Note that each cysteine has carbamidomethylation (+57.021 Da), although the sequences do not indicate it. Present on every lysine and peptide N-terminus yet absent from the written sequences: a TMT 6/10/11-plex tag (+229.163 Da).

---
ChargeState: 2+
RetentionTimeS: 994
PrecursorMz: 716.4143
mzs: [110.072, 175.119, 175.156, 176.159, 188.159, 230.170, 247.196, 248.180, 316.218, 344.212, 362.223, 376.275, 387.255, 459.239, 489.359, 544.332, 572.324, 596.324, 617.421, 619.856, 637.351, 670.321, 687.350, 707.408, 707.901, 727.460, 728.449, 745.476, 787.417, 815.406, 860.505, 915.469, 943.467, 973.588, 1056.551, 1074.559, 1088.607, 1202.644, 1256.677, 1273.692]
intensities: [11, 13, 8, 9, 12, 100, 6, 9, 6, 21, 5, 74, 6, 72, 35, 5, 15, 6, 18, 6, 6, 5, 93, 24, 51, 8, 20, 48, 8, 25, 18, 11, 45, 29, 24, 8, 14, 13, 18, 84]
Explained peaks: 376.275 is y1, 489.359 is y2, 617.421 is y3, 745.476 is y4, 860.505 is y5, 973.588 is y6, 1088.607 is y7, 344.212 is b1, 459.239 is b2, 572.324 is b3, 687.350 is b4, 815.406 is b5, 943.467 is b6, 1056.551 is b7, 727.460 is y4-18, 728.449 is y4-17, 670.321 is b4-17, 316.218 is a1, 544.332 is a3, 787.417 is a5, 915.469 is a6, 707.408 is parent-18(2+), 707.901 is parent-17(2+), 230.170 is intact tag
Rank 1: NDLN[Deamidated]QQIK
Estimated confidence: 99%
PTMs: deamidation on N4
Molecular formula: C56[13C]8H108N14[15N]2O20
Precursor mass error: +0.4 ppm
Intensity explained: 78%
Protein: EMILIN-2 (EMILIN2, A0A8V0X207)
Observed mass: 1430.814 Da
Residues whose order the peaks leave open: none

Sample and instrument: This one is from Gallus gallus. Conditions of this sample: strain: specific-pathogen-free chicken; material: bursa of Fabricius; fraction: 5. The proteins were cleaved with trypsin. Setup: Q Exactive Plus, HCD.